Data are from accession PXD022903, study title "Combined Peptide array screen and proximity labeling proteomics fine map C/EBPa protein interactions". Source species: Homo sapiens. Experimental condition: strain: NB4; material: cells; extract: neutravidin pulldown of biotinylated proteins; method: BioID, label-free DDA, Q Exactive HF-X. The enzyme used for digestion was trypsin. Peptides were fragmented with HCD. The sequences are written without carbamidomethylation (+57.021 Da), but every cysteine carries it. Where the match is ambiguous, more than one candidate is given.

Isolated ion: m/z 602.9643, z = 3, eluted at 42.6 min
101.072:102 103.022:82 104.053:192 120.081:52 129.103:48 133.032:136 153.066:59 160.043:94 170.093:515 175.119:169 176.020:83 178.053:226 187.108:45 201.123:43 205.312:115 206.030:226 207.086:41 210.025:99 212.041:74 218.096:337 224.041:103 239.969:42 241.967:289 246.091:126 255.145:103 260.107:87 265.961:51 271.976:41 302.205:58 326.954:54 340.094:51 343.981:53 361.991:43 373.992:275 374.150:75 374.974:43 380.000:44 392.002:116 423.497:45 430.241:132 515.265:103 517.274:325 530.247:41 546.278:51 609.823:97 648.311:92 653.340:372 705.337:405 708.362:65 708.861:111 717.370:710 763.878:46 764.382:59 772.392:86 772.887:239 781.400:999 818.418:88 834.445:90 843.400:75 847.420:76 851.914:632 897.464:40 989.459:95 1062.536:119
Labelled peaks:
175.119  y1 +R
430.241  y4 +SAP
517.274  y5 +S
648.311  y6 +M
705.337  y7 +G
818.418  y8 +I
1062.536  y10 +PF
609.823  y11^2 +R
653.340  y12^2 +S
717.370  y13^2 +Q
781.400  y14^2 +Q
246.091  b2 +NM
374.150  b3 +Q
989.459  b8
255.145  y2-NH3
708.362  y13-H2O^2
708.861  y13-NH3^2
772.392  y14-H2O^2
772.887  y14-NH3^2
218.096  a2
260.107  int(MQ)
546.278  int(PFIGM)
101.072  imm. Q
104.053  imm. M
120.081  imm. F
Possible sequences:
- NMQQSRPFIGMSSAPR, 0.99
Modifications: none; Molecular formula: C75H123N25O23S2; Mass error: +2.5 ppm; Bond coverage: 11 of 15; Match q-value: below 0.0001; Observed mass: 1805.871 Da